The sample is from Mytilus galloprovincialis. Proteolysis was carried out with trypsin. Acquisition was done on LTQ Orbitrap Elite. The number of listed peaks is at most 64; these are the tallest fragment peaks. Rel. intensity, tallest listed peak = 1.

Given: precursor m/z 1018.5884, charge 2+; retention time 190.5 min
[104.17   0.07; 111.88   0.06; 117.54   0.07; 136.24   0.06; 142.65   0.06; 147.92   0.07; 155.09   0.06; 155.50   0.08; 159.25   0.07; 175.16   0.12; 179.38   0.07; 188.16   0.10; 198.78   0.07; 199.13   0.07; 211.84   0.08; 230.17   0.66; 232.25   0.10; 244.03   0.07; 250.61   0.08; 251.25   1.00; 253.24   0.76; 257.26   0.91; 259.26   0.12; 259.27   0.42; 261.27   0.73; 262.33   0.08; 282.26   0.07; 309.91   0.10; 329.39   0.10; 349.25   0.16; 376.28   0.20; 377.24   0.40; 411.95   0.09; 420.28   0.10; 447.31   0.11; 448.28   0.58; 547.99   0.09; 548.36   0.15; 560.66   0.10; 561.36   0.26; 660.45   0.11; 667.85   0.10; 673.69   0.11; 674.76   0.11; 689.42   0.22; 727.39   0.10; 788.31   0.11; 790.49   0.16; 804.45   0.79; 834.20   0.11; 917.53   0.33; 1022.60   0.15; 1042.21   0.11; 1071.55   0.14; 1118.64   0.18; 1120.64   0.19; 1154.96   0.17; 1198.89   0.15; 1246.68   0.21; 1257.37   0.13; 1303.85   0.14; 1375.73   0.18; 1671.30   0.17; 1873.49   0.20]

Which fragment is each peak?
804.45 [b5+], 230.17 [whole tag], 448.28 [b2+], 377.24 [b1+], 917.53 [b6+], 561.36 [b3+], 689.42 [b4+], 1246.68 [b9+], 376.28 [y1+], 1375.73 [b10+], 790.49 [y5+], 349.25 [a1+], 548.36 [y3+], 447.31 [y2+], 420.28 [a2+]

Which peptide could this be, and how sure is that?
(tmt)-FAIQDITVEELTAK(tmt)
Confidence: near certain, 99%

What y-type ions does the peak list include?
y1, y2, y3 and y5.

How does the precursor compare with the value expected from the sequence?
Since the calculated m/z is 1018.5876, the error works out to +0.8 ppm.

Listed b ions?
b1, b2, b3, b4, b5, b6, b9 and b10.

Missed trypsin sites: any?
None were missed.